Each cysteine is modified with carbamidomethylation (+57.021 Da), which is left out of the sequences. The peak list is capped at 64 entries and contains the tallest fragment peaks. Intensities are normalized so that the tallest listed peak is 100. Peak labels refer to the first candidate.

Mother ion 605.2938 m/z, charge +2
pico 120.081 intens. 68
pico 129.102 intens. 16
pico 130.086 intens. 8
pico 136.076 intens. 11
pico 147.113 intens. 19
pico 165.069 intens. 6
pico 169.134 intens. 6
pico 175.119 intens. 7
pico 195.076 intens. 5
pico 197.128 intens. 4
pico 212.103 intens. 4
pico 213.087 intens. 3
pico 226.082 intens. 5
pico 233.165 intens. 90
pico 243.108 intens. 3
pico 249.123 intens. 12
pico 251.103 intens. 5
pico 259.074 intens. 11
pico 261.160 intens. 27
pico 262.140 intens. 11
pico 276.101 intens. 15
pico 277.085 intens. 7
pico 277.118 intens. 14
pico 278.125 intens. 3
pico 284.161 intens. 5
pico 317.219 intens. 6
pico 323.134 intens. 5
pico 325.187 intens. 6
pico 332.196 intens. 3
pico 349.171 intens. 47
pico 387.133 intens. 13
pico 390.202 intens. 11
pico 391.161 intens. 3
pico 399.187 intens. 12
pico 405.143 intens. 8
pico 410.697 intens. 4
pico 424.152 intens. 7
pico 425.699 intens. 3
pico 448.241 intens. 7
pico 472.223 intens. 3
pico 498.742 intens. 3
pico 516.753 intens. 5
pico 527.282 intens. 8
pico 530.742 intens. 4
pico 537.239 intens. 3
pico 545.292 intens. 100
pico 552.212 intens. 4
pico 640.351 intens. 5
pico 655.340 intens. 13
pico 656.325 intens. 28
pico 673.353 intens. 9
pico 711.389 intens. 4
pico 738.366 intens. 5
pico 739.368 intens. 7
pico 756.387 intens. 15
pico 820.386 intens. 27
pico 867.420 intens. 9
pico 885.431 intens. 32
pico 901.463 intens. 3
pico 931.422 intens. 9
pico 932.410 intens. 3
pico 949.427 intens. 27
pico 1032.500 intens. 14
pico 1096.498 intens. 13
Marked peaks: {"147.113": "y1+ +K", "262.140": "y2+ +D", "349.171": "y3+ +S", "448.241": "y4+ +V", "545.292": "y5+ +P", "673.353": "y6+ +Q", "820.386": "y7+ +M(ox)", "410.697": "y7++", "949.427": "y8+ +E", "1096.498": "y9+ +F", "261.160": "b2+ +LF", "390.202": "b3+ +E", "537.239": "b4+ +M(ox)", "129.102": "y1-H2O+", "130.086": "y1-NH3+", "527.282": "y5-H2O+", "655.340": "y6-H2O+", "656.325": "y6-NH3+", "756.387": "y7-CH4SO+", "885.431": "y8-CH4SO+", "932.410": "y8-NH3+", "1032.500": "y9-CH4SO+", "931.422": "b8-NH3+", "233.165": "a2+", "169.134": "internal-PV-CO", "197.128": "internal-PV", "249.123": "internal-FE-CO", "259.074": "internal-EM(ox)-H2O", "276.101": "internal-M(ox)Q", "277.085": "internal-EM(ox)", "277.118": "internal-FE", "284.161": "internal-PVS", "325.187": "internal-QPV", "387.133": "internal-EM(ox)Q-H2O", "399.187": "internal-PVSD", "405.143": "internal-EM(ox)Q", "424.152": "internal-FEM(ox)", "472.223": "internal-M(ox)QPV", "552.212": "internal-FEM(ox)Q", "120.081": "imm F"}
Proposed sequence: LFEM(ox)QPVSDK (99%)
Modified residues: oxidation on M4 | Precursor mass error: -1.4 ppm | Protein's organism: Homo sapiens | Stretches of unproven order: none

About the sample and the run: Sample species: Homo sapiens. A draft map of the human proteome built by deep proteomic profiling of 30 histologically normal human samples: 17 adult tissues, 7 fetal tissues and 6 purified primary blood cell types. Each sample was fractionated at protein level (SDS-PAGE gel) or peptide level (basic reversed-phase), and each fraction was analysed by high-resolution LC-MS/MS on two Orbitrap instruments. Sample details: clinical group: histologically normal; time: adult; material: retina; extract: basic reversed-phase peptide fractionation; method: basic reversed-phase fractionation, LTQ Orbitrap Elite; fraction: 16. Cleavage enzyme: trypsin. MS/MS fragmentation: HCD.